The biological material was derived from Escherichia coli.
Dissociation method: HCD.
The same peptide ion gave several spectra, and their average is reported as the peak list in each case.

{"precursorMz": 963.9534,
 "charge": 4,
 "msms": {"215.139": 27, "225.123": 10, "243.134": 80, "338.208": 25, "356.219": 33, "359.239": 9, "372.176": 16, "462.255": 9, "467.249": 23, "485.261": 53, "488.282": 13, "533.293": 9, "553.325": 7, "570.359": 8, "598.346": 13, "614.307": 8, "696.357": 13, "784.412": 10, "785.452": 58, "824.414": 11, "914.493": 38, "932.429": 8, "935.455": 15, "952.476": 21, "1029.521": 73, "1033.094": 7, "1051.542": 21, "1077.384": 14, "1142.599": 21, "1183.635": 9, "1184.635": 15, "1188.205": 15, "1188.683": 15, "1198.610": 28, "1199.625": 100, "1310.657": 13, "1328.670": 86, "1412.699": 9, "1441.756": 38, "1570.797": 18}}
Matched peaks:
mz,ion
462.255,y4
533.293,y5
696.357,y6
824.414,y7
935.455,y8-NH3
952.476,y8
1051.542,y9
1198.610,y10
1412.699,y12
First choice: VPAM(+15.99)FVN(+0.98)GKYQLNPQGMDTSNMDVFVQQYADTVK [0.20]; else VPAMFVN(+0.98)GKYQLNPQGM(+15.99)DTSNMDVFVQQYADTVK [0.15]; else VPAMFVN(+0.98)GKYQLNPQGMDTSNM(+15.99)DVFVQQYADTVK [0.15]
Localization is not certain.